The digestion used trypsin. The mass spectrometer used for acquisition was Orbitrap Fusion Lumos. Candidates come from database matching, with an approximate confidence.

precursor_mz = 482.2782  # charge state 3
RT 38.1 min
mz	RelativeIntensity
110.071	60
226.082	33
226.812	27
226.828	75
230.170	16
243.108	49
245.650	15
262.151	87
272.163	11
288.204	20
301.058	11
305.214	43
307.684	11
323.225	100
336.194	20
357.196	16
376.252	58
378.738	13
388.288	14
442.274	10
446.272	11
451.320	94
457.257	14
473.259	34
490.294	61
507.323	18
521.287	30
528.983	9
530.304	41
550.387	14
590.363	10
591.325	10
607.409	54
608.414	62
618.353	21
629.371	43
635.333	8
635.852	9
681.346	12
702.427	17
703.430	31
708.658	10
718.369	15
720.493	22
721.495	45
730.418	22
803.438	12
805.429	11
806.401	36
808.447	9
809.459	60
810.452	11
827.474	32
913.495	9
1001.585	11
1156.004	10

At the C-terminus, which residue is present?
R, that is, arginine.

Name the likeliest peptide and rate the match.
(+304.21)-ANQPTVNAAVR 99%

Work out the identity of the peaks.
305.214	whole tag
357.196	y7-NH3²⁺
376.252	b1
490.294	b2
530.304	y5
590.363	a3
618.353	b3
629.371	y6
730.418	y7
809.459	y8-H2O
810.452	y8-NH3
827.474	y8

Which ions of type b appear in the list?
b1, b2 and b3.